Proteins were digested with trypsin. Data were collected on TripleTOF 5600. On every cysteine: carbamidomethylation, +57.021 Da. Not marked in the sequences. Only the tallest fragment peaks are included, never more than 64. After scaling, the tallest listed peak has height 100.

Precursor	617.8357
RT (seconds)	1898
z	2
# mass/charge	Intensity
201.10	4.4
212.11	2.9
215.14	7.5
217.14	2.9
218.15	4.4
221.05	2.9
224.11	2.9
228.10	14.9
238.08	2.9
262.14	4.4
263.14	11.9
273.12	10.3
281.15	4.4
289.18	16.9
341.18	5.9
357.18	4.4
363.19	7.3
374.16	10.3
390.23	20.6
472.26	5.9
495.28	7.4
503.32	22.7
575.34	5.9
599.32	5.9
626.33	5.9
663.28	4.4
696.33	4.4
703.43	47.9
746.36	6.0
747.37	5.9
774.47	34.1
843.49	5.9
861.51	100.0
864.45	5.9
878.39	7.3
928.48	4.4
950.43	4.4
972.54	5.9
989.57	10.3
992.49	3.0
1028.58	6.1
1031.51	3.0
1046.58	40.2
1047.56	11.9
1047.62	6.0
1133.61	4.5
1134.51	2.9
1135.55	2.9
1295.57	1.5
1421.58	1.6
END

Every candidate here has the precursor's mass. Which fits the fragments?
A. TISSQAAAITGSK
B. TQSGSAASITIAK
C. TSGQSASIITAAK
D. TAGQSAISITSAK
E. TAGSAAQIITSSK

Result: C, TSGQSASIITAAK.

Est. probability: 0.99
Fragment ions:
y9	861.51
y7	703.43
y11	1046.58
y8	774.47
y5	503.32
y4	390.23
y3	289.18
b3-18	228.10
b4	374.16
y10	989.57
y10^2+	495.28
y11-18	1028.58
y9-18	843.49
y10-17	972.54
y12	1133.61
y2	218.15
b10-18	928.48